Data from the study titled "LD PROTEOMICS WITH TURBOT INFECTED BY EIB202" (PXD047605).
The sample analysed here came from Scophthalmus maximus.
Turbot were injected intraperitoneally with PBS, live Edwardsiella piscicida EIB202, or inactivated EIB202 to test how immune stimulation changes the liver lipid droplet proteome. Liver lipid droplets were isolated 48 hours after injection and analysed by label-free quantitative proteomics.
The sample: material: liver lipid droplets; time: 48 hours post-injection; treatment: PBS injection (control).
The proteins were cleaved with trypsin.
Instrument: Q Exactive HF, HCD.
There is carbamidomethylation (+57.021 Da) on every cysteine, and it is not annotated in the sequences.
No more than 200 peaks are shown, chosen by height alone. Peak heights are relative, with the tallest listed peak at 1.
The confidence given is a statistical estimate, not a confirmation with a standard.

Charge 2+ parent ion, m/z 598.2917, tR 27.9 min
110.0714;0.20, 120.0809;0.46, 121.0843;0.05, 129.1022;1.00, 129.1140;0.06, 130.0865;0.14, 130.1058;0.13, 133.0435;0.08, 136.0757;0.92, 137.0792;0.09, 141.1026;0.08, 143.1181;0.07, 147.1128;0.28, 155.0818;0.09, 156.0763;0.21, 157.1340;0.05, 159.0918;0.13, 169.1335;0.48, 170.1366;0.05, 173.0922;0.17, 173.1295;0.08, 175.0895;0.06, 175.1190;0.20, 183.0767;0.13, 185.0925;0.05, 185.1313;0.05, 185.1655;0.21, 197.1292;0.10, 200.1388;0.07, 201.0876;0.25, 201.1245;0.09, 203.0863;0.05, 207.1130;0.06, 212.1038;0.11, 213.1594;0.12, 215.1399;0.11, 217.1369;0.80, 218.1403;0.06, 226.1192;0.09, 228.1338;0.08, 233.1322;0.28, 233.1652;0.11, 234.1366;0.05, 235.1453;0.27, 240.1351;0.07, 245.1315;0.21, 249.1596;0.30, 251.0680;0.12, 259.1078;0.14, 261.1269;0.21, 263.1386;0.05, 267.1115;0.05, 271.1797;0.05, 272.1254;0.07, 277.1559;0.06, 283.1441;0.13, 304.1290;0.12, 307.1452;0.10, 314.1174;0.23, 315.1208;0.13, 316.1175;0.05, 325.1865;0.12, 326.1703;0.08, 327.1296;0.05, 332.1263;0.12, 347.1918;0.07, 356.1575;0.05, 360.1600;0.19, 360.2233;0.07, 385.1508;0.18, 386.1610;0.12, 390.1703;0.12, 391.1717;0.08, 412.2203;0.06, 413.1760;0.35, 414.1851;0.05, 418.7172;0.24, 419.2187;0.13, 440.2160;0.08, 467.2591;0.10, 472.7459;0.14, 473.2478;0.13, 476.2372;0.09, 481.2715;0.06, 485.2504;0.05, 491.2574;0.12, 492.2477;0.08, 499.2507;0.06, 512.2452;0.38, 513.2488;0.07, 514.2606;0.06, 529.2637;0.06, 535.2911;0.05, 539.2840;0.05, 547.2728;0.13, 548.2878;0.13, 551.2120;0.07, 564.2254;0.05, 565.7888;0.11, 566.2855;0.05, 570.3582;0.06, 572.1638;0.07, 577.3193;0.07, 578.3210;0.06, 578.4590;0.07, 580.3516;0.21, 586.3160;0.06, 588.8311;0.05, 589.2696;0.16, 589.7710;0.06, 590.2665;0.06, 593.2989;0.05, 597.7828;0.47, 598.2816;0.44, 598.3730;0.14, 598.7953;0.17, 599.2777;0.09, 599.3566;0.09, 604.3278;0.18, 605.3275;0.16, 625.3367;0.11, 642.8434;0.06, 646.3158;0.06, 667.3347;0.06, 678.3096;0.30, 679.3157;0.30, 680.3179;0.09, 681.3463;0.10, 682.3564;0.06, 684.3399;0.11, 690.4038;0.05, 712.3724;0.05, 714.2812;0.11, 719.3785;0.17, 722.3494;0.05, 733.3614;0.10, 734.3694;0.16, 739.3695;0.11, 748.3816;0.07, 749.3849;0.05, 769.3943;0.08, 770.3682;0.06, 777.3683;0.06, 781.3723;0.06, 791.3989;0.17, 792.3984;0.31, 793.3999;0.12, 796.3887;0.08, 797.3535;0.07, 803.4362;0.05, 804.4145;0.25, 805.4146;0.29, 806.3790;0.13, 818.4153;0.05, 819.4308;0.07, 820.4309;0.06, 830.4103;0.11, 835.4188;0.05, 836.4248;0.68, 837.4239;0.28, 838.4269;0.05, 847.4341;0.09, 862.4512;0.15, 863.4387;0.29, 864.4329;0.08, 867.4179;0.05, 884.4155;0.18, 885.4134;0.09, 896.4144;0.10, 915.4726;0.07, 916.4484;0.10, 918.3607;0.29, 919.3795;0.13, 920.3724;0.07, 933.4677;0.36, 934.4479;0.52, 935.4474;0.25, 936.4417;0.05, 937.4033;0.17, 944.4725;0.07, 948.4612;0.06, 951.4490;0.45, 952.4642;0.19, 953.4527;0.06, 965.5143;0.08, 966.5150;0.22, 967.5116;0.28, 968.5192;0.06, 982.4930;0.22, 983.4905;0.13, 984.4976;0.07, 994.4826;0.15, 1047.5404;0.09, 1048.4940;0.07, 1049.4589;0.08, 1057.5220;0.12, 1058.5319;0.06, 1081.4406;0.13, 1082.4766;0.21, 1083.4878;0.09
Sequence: IMDPNIVGAEH - 99%
Elemental formula: C51H82N14O17S; Theoretical neutral mass: 1194.5703 Da; Mass error: -1.2 ppm; Bonds covered: 9 of 10; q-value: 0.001; Neutral mass: 1194.569 Da; Cleavage: one end was not made by the enzyme
Peak labels: a2 = 217.14; y8 = 836.42; y9 = 951.45; y5 = 512.25; y4 = 413.18; y8 isotope = 837.42; y8++ = 418.72; b2 = 245.13; y10 = 1082.48; y1 = 156.08; immonium H = 110.07; b3 = 360.16; y8++ isotope = 419.22; int PNI = 325.19; y7 = 739.37; b6 = 684.34; y6 = 625.34; y10 isotope = 1083.49; y9++ = 476.24; int DPNI = 440.22; int VGA = 228.13; y5 isotope = 513.25; a2 isotope = 218.14; y3 = 356.16; int DPN = 327.13; y2-H2O = 267.11; y8-H2O = 818.42; y7-NH3 = 722.35; y8 2nd isotope = 838.43